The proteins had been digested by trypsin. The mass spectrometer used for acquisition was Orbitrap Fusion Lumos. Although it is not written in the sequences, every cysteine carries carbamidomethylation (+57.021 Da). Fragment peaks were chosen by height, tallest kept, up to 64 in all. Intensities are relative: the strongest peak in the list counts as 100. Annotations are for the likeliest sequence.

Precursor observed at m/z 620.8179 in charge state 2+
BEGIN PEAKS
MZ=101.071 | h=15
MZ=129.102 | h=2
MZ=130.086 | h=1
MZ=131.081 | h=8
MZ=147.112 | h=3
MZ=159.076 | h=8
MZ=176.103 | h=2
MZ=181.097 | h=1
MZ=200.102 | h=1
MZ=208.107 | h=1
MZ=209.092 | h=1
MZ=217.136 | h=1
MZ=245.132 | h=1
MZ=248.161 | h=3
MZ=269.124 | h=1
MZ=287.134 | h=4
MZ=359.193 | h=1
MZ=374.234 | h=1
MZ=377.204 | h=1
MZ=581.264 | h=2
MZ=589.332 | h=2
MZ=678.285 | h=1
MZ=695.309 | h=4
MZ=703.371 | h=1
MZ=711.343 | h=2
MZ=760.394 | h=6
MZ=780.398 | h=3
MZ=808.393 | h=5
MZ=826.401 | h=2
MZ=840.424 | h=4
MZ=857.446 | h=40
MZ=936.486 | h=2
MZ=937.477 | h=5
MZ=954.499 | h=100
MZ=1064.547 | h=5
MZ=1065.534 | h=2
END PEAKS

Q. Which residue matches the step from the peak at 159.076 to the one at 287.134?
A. The spacing of 128.058 matches glutamine (Q), whose residue mass is 128.059.

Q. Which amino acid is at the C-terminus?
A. Lysine, K.

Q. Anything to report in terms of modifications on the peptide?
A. Negative.

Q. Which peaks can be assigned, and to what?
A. 954.499 y9, 857.446 y8, 101.071 Imm-Q, 131.081 a2, 159.076 b2, 760.394 y7, 1064.547 y10-H2O, 937.477 y9-NH3, 287.134 b3, 840.424 y8-NH3, 147.112 y1, 129.102 y1-H2O, 589.332 y5, 936.486 y9-H2O, 1065.534 y10-NH3, 581.264 internal PPGNSQ, 200.102 internal AQ, 269.124 b3-H2O, 130.086 y1-NH3, 703.371 y6

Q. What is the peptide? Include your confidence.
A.
1) SAQPPGNSQNIK: 0.99

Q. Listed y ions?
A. y1, y5, y6, y7, y8 and y9.

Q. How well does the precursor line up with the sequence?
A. With a calculated m/z of 620.8177, the error comes to +0.4 ppm.

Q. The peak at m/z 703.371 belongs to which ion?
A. m/z: 703.371 | Ion: y6 | Description: the last 6 residues (NSQNIK), charge 1+